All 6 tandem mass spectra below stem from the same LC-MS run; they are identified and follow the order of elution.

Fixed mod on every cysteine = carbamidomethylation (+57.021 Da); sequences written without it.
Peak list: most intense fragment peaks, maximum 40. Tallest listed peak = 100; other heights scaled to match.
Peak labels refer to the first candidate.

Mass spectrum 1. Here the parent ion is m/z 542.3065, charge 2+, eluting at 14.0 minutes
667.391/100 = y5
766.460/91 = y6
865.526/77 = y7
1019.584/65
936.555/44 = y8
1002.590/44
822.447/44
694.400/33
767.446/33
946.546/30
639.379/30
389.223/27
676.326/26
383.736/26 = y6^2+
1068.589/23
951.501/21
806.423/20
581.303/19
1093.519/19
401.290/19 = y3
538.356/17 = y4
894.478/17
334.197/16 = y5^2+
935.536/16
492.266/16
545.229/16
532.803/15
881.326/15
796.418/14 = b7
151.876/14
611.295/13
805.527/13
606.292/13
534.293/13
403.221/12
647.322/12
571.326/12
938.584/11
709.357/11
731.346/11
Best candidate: M[Oxidation]AVVEHLIR
Certainty: 0.99
Another precursor seems to contribute: FLQIHPEAK (2+, m/z 541.80): 389.22 (b3), 581.30 (y5), 822.45 (y7), 935.54 (y8)

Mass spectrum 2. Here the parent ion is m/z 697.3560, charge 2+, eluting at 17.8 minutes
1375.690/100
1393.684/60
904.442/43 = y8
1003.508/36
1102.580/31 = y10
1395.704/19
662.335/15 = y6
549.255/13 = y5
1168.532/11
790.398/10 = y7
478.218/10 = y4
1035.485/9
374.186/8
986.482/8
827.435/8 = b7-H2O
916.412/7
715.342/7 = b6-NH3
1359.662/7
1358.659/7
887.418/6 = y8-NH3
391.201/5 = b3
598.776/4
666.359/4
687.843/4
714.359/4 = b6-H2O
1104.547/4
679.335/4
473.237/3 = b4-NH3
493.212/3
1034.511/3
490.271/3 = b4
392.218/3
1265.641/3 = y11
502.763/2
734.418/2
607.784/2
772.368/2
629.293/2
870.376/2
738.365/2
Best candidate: QYVVNQLASDEK
Certainty: 0.99

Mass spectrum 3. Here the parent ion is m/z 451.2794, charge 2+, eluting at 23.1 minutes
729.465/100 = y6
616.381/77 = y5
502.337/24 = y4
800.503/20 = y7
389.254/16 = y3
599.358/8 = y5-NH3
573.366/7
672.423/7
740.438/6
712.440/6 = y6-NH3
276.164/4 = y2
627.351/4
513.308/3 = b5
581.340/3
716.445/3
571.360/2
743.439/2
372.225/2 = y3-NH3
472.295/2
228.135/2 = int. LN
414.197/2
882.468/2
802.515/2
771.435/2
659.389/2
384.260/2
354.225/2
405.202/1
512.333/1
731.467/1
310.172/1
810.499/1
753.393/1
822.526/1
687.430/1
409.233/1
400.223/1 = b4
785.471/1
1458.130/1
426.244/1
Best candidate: TALNILTR
Certainty: 0.99

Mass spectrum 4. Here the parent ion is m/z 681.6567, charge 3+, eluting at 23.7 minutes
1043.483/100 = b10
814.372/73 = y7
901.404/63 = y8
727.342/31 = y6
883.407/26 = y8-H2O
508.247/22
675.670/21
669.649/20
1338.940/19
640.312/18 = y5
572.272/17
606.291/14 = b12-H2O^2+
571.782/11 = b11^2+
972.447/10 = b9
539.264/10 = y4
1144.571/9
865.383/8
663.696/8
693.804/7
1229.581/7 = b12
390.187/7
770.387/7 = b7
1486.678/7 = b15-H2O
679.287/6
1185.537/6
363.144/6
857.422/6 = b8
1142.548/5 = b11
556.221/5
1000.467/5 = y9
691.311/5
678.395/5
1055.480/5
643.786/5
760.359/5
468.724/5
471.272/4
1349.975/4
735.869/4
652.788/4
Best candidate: GYDVHVVSDAVSSSTSYNR
Certainty: 0.99

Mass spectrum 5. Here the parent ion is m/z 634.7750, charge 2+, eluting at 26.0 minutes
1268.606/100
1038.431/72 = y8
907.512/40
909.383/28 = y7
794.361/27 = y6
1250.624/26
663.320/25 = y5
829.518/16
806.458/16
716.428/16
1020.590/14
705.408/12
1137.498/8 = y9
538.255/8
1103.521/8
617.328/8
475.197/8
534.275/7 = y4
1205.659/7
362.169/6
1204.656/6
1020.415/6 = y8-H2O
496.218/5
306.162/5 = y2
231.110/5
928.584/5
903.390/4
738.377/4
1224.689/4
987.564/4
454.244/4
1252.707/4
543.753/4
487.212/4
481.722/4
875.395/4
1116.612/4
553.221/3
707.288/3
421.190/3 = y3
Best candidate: MVEDMEIDMR
Certainty: 0.99
Another precursor seems to contribute: M[Oxidation]TITTAQFALR (2+, m/z 634.84): 705.41 (y6), 806.46 (y7), 907.51 (y8), 1020.59 (y9)

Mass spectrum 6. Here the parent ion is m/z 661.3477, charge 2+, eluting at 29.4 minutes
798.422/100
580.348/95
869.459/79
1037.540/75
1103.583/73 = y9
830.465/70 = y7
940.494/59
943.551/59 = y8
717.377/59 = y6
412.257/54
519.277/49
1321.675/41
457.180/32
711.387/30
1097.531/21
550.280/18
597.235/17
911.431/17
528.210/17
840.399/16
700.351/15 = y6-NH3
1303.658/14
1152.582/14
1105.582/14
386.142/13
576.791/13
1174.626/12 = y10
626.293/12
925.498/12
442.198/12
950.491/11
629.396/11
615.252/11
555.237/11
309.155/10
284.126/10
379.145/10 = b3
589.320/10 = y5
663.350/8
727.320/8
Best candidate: FACLLQEEIAK
Certainty: 0.99

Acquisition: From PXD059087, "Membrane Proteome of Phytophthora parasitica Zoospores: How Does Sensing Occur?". The specimen is from Phytophthora nicotianae. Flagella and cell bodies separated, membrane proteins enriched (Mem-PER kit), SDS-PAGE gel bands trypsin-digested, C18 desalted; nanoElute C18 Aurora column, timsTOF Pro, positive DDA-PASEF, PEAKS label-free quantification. Sample details: material: zoospore flagella membrane fraction; time: zoospore stage; medium: V8 liquid medium, then 2% water agar for 7 days, zoospores released in water; extract: membrane-enriched (Mem-PER), SDS-PAGE gel band in-gel tryptic digest. Proteins were cut into peptides with trypsin. Mass spectrometer: timsTOF Pro.